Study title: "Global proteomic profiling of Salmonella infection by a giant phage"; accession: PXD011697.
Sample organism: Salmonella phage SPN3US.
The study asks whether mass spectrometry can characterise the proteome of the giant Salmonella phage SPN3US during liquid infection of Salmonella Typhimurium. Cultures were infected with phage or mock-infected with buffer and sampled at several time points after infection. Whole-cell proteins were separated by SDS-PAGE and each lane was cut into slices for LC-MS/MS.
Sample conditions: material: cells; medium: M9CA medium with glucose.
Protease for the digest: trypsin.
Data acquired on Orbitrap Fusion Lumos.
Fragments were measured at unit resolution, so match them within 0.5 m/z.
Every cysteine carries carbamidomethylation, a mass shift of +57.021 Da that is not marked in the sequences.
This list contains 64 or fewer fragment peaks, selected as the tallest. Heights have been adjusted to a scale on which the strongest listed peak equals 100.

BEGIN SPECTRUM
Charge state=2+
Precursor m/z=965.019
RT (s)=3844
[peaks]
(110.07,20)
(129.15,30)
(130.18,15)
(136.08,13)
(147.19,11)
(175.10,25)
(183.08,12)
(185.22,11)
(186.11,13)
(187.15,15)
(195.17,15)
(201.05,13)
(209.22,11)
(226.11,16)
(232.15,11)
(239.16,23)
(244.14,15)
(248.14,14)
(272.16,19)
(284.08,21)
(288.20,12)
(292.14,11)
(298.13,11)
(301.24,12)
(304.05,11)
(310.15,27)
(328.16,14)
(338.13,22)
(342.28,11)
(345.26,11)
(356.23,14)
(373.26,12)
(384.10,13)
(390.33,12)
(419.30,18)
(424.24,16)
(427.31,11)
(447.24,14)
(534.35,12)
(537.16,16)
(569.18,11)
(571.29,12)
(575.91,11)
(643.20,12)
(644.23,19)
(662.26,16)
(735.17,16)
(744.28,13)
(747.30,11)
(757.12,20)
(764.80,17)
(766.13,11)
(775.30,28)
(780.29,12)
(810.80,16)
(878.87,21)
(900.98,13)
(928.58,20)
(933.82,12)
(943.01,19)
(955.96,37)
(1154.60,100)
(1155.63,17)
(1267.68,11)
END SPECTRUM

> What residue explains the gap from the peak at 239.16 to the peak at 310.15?
The spacing of 70.99 matches alanine (A), whose residue mass is 71.04.

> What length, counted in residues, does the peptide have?
18 residues in total.

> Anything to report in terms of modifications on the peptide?
None to report.

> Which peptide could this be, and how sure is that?
HTAHSQLPEAITQAVIGR, 0.99

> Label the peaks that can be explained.
y1: 175.10
y2: 232.15
y3: 345.26
y7: 744.28
y9: 928.58
y11: 1154.60
y12: 1267.68
b2: 239.16
b3: 310.15
b4: 447.24
b5: 534.35
b6: 662.26
b7: 775.30
y3-NH3: 328.16
b3-H2O: 292.14
b6-H2O: 644.23
a7: 747.30
precursor-H2O²⁺: 955.96
y11 M+1: 1155.63

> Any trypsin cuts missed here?
None were missed.